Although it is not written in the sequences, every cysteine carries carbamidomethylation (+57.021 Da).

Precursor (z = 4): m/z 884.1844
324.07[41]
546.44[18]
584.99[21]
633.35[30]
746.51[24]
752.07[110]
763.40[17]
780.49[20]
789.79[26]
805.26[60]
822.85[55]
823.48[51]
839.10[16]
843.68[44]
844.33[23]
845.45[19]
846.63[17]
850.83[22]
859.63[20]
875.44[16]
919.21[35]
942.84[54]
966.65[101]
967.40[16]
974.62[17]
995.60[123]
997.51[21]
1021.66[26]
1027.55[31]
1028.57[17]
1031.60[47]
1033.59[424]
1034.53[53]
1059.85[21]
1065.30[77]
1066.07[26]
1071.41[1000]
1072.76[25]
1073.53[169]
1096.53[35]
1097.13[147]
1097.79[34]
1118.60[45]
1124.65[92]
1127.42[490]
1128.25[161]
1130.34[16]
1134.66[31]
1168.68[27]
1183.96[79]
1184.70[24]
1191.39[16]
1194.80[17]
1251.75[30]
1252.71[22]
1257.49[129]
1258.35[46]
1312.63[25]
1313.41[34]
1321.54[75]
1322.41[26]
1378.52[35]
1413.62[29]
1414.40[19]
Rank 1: YCINSAAIQFIPYEKLEELGYGDLISHFDK
Certainty: 0.99
Alternative assignments: none
Chemical formula: C163H241N37O49S | Monoisotopic mass: 3532.7225 Da | Precursor mass error: -3.9 ppm | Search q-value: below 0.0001 | Organism: Staphylococcus aureus | Precursor neutral mass: 3532.708 Da | Order not fixed by the main ion series: Y1-C2, A6-Q9, Y13-L19, G20-Y21, G22-L24, S26-K30
Identified fragments: y19(2+) at 1127.42, y27(3+) at 1033.59, y21(2+) at 1257.49, y26(3+) at 995.60, y19(3+) at 752.07, y25(3+) at 966.65, y9 at 1031.60, b2 at 324.07, b12 at 1378.52, y5 at 633.35, y11 at 1251.75, b10 at 1168.68, y6 at 746.51, y11+i at 1252.71

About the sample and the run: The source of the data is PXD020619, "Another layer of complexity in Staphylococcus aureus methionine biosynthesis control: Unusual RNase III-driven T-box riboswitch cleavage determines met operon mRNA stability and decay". The sample analysed here came from Staphylococcus aureus subsp. aureus str. Newman. Experimental condition: strain: Newman; material: cells; medium: chemically defined medium without methionine; treatment: methionine addition after methionine deprivation; dose: 10 mM methionine; time: 240 min after methionine addition; method: Orbitrap Elite, label-free. Enzymatic digestion was performed using trypsin. MS2 fragmentation method: CID. The fragment scans are low resolution (about ±0.5 m/z).